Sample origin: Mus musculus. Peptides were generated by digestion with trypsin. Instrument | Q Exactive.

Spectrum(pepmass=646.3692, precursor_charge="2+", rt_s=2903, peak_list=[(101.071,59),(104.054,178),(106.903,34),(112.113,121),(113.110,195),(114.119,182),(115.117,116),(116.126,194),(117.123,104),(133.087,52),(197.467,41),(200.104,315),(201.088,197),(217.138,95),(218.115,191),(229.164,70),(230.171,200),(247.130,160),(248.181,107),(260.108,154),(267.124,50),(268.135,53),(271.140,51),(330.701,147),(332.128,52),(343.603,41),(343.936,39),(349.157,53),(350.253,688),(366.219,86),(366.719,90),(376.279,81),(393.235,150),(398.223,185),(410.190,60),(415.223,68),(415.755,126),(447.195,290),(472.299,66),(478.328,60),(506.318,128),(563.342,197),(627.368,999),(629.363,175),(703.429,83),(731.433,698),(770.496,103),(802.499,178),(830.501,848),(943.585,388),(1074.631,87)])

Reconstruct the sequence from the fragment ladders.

Precursor record: m/z 646.3692 | charge 2+ | neutral mass 1290.724 Da.

From the N-terminus, the b series, with one proton (1.007) as its origin:
b1 393.235: +392.228 = Y with the terminal +229.16
b2 506.318: +113.083 = L/I
b3 563.342: +57.024 = G
b5 731.433: +168.091 = maybe A + P; order not shown
b6 830.501: +99.068 = V
b7 943.585: +113.084 = L/I
b8 1074.631: +131.046 = M
From the last b ion up to MH+ less water: 199.09 = maybe A + Q; order not shown

Together the steps give [+229.1629]-YLG[gap 168.091]VLM[gap 199.09], with each open stretch written as its mass. Each L may be isoleucine.

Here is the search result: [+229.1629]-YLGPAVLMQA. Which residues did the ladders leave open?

- PA: calculated 168.090, observed 168.091
- QA: calculated 199.096, observed 199.09
The whole peptide comes to 1290.721 Da, against 1290.724 measured.

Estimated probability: 0.99
Fragment ions:
- 218.115: y2+
- 349.157: y3+
- 393.235: b1+
- 506.318: b2+
- 563.342: b3+
- 731.433: b5+
- 830.501: b6+
- 943.585: b7+
- 1074.631: b8+
- 200.104: y2-H2O+
- 201.088: y2-NH3+
- 332.128: y3-NH3+
- 478.328: a2+
- 101.071: imm Q
- 104.054: imm M
- 230.171: whole tag